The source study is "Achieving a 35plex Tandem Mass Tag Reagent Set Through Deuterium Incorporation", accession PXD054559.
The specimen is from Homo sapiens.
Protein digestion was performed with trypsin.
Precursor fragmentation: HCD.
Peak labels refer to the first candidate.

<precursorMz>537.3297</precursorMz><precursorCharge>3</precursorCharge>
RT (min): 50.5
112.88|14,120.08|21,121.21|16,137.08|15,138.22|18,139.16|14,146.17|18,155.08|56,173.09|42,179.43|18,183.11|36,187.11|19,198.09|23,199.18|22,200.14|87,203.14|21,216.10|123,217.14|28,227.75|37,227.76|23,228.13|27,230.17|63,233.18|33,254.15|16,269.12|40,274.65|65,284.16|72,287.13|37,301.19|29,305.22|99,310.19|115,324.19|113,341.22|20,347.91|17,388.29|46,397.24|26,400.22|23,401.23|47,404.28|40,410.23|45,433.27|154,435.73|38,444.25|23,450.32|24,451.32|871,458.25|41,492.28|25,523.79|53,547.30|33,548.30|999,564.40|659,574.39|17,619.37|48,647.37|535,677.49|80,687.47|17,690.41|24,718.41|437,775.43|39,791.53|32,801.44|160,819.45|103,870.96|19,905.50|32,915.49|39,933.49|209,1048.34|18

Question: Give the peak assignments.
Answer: 451.32 -> y1+; 564.40 -> y2+; 677.49 -> y3+; 791.53 -> y4+; 433.27 -> b1+; 548.30 -> b2+; 647.37 -> b3+; 718.41 -> b4+; 819.45 -> b5+; 933.49 -> b6+; 801.44 -> b5-H2O+; 915.49 -> b6-H2O+; 619.37 -> a3+; 690.41 -> a4+; 905.50 -> a6+; 155.08 -> internal AT-H2O; 173.09 -> internal AT; 198.09 -> internal TN-H2O; 200.14 -> internal NL-CO; 216.10 -> internal TN; 228.13 -> internal NL; 269.12 -> internal ATN-H2O; 287.13 -> internal ATN; 341.22 -> internal NLL; 400.22 -> internal ATNL; 305.22 -> whole tag

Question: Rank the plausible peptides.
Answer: (+304.21)-QDVATNLLK(+304.21)
Certainty: 99%

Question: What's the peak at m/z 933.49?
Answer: You are looking at b6+ at m/z 933.49, which corresponds to the first 6 residues (QDVATN), charge 1+.

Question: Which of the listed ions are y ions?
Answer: y1, y2, y3 and y4.

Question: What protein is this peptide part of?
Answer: Ras GTPase-activating protein 4 (RASA4, O43374), residues 304 to 312; number of other genes with the same peptide: 1.

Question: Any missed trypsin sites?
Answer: No missed cleavages.